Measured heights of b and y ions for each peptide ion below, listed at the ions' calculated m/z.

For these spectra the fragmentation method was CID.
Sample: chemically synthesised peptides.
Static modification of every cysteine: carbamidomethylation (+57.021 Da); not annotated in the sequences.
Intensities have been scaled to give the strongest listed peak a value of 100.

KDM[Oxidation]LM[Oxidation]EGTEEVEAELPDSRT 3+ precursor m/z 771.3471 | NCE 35
```
288.143(1.0) "y(5)++"
344.685(3.0) "y(6)++"
363.199(7.0) "y(3)"
478.226(2.0) "y(4)"
504.249(1.0) "b(4)"
575.278(65.0) "y(5)"
598.744(3.0) "b(10)++"
648.278(8.0) "b(11)++"
651.284(2.0) "b(5)"
687.823(2.0) "y(12)++"
688.362(17.0) "y(6)"
712.800(11.0) "b(12)++"
738.347(3.0) "y(13)++"
748.318(18.0) "b(13)++"
812.839(41.0) "b(14)++"
817.405(10.0) "y(7)"
837.348(4.0) "b(7)"
869.382(100.0) "b(15)++"
888.442(8.0) "y(8)"
938.396(2.0) "b(8)"
975.421(4.0) "b(17)++"
1017.485(5.0) "y(9)"
1018.937(3.0) "b(18)++"
1067.438(1.0) "b(9)"
1096.988(7.0) "b(19)++"
1196.481(1.0) "b(10)"
1295.549(2.0) "b(11)"
```

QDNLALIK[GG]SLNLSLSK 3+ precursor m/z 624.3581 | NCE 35
```
217.634(1.0) "y(4)++"
234.145(10.0) "y(2)"
244.093(6.0) "b(2)"
274.176(3.0) "y(5)++"
331.198(3.0) "y(6)++"
347.229(10.0) "y(3)"
358.136(6.0) "b(3)"
387.740(4.0) "y(7)++"
431.256(18.0) "y(8)++"
434.261(21.0) "y(4)"
471.220(5.0) "b(4)"
505.785(25.0) "b(8)++"
542.257(7.0) "b(5)"
547.345(26.0) "y(5)"
549.301(7.0) "b(9)++"
552.325(58.0) "y(9)++"
605.843(100.0) "b(10)++"
608.867(82.0) "y(10)++"
655.341(13.0) "b(6)"
661.388(68.0) "y(6)"
662.865(18.0) "b(11)++"
665.409(28.0) "y(11)++"
700.927(53.0) "y(12)++"
719.407(28.0) "b(12)++"
757.469(15.0) "y(13)++"
762.923(5.0) "b(13)++"
768.425(13.0) "b(7)"
774.472(16.0) "y(7)"
814.491(21.0) "y(14)++"
819.465(8.0) "b(14)++"
861.504(52.0) "y(8)"
862.981(25.0) "b(15)++"
872.004(14.0) "y(15)++"
1010.563(1.0) "b(8)"
1103.642(6.0) "y(9)"
1216.726(1.0) "y(10)"
```

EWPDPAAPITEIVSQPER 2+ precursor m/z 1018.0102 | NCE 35
```
401.214(10.0) "y(3)"
529.273(3.0) "y(4)"
586.320(1.0) "y(10)++"
616.305(12.0) "y(5)"
625.262(1.0) "b(5)"
634.846(2.0) "y(11)++"
670.364(1.0) "y(12)++"
696.299(2.0) "b(6)"
715.373(8.0) "y(6)"
754.409(19.0) "y(14)++"
767.336(11.0) "b(7)"
811.923(1.0) "y(15)++"
828.457(5.0) "y(7)"
860.449(100.0) "y(16)++"
864.389(1.0) "b(8)"
953.489(8.0) "y(17)++"
957.500(4.0) "y(8)"
977.473(6.0) "b(9)"
1058.548(7.0) "y(9)"
1078.520(2.0) "b(10)"
1171.632(2.0) "y(10)"
1268.684(77.0) "y(11)"
1320.647(2.0) "b(12)"
1339.722(17.0) "y(12)"
1410.759(2.0) "y(13)"
1419.715(3.0) "b(13)"
1507.812(17.0) "y(14)"
1622.838(2.0) "y(15)"
1634.806(4.0) "b(15)"
1719.891(2.0) "y(16)"
```

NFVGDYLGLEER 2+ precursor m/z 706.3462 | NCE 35
```
262.119(17.0) "b(2)"
304.162(7.0) "y(2)"
358.701(1.0) "y(6)++"
361.187(38.0) "b(3)"
418.208(3.0) "b(4)"
433.204(21.0) "y(3)"
526.256(4.0) "y(9)++"
533.235(7.0) "b(5)"
546.288(9.0) "y(4)"
575.791(13.0) "y(10)++"
603.310(58.0) "y(5)"
649.325(9.0) "y(11)++"
696.299(8.0) "b(6)"
716.394(21.0) "y(6)"
809.383(15.0) "b(7)"
866.404(3.0) "b(8)"
879.457(19.0) "y(7)"
979.488(8.0) "b(9)"
994.484(10.0) "y(8)"
1051.505(100.0) "y(9)"
1108.531(5.0) "b(10)"
1150.574(56.0) "y(10)"
1237.573(2.0) "b(11)"
```

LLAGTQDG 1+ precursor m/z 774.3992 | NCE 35
```
227.175(2.0) "b(2)"
298.213(2.0) "b(3)"
319.125(12.0) "y(3)"
355.234(2.0) "b(4)"
420.173(10.0) "y(4)"
456.282(15.0) "b(5)"
477.194(20.0) "y(5)"
548.231(100.0) "y(6)"
584.340(39.0) "b(6)"
661.315(5.0) "y(7)"
699.367(64.0) "b(7)"
```

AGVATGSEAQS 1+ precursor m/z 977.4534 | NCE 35
```
400.219(2.0) "b(5)"
434.188(2.0) "y(4)"
457.241(2.0) "b(6)"
521.220(1.0) "y(5)"
544.273(4.0) "b(7)"
578.242(10.0) "y(6)"
673.315(27.0) "b(8)"
679.289(30.0) "y(7)"
744.352(48.0) "b(9)"
750.326(25.0) "y(8)"
849.395(8.0) "y(9)"
872.411(100.0) "b(10)"
906.416(2.0) "y(10)"
```

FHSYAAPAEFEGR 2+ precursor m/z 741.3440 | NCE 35
```
232.140(2.0) "y(2)"
285.135(43.0) "b(2)"
354.669(17.0) "y(6)++"
372.167(10.0) "b(3)"
487.722(2.0) "b(9)++"
508.251(7.0) "y(4)"
535.230(4.0) "b(4)"
561.256(1.0) "b(10)++"
606.267(23.0) "b(5)"
637.294(2.0) "y(5)"
667.810(12.0) "y(12)++"
677.304(54.0) "b(6)"
708.331(3.0) "y(6)"
805.384(89.0) "y(7)"
845.394(1.0) "b(8)"
876.421(45.0) "y(8)"
947.458(38.0) "y(9)"
974.437(4.0) "b(9)"
1110.521(46.0) "y(10)"
1197.553(100.0) "y(11)"
1250.548(3.0) "b(11)"
1307.569(2.0) "b(12)"
```

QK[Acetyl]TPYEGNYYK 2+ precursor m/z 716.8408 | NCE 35
```
299.171(8.0) "b(2)"
310.176(7.0) "y(2)"
387.177(2.0) "y(6)++"
400.219(12.0) "b(3)"
423.703(1.0) "b(7)++"
468.709(1.0) "y(7)++"
473.239(6.0) "y(3)"
480.725(2.0) "b(8)++"
497.272(2.0) "b(4)"
517.235(23.0) "y(8)++"
562.256(2.0) "b(9)++"
567.759(15.0) "y(9)++"
587.282(4.0) "y(4)"
644.304(26.0) "y(5)"
652.812(16.0) "y(10)++"
660.335(5.0) "b(5)"
773.346(16.0) "y(6)"
936.410(7.0) "y(7)"
960.442(4.0) "b(8)"
1033.463(100.0) "y(8)"
1134.510(29.0) "y(9)"
1286.569(13.0) "b(10)"
1304.616(5.0) "y(10)"
```

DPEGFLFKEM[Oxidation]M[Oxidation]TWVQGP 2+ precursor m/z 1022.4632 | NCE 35
```
301.151(2.0) "y(3)"
342.130(2.0) "b(3)"
400.219(5.0) "y(4)"
546.219(3.0) "b(5)"
586.298(5.0) "y(5)"
619.781(2.0) "y(10)++"
659.304(14.0) "b(6)"
687.346(3.0) "y(6)"
693.315(2.0) "y(11)++"
729.818(3.0) "b(12)++"
806.372(22.0) "b(7)"
822.857(14.0) "b(13)++"
834.381(6.0) "y(7)"
851.902(7.0) "y(14)++"
872.391(23.0) "b(14)++"
916.423(3.0) "y(15)++"
934.467(6.0) "b(8)"
936.421(52.0) "b(15)++"
964.950(100.0) "y(16)++"
981.417(7.0) "y(8)"
1063.510(4.0) "b(9)"
1110.459(2.0) "y(9)"
1210.545(7.0) "b(10)"
1238.554(15.0) "y(10)"
1357.580(11.0) "b(11)"
1385.623(8.0) "y(11)"
1458.628(11.0) "b(12)"
1498.707(4.0) "y(12)"
1644.707(18.0) "b(13)"
1645.775(11.0) "y(13)"
1743.776(32.0) "b(14)"
```

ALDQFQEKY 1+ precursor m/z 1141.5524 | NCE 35
```
428.214(12.0) "b(4)"
439.219(7.0) "y(3)"
567.277(18.0) "y(4)"
575.282(36.0) "b(5)"
703.341(37.0) "b(6)"
714.346(38.0) "y(5)"
832.384(100.0) "b(7)"
842.404(74.0) "y(6)"
957.431(40.0) "y(7)"
960.479(86.0) "b(8)"
1070.515(3.0) "y(8)"
```

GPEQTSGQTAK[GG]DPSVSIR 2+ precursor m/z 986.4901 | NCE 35
```
375.235(7.0) "y(3)"
412.183(1.0) "b(4)"
474.303(1.0) "y(4)"
513.230(1.0) "b(5)"
561.336(1.0) "y(5)"
658.388(100.0) "y(6)"
749.842(1.0) "b(14)++"
773.415(21.0) "y(7)"
785.342(3.0) "b(8)"
844.932(2.0) "y(15)++"
886.390(1.0) "b(9)"
909.453(2.0) "y(16)++"
957.427(2.0) "b(10)"
957.979(2.0) "y(17)++"
1015.553(12.0) "y(8)"
1086.590(10.0) "y(9)"
1187.638(14.0) "y(10)"
1199.565(16.0) "b(11)"
1314.592(49.0) "b(12)"
1315.696(16.0) "y(11)"
1372.718(9.0) "y(12)"
1459.750(8.0) "y(13)"
1560.798(4.0) "y(14)"
1597.745(7.0) "b(15)"
1797.861(3.0) "b(17)"
```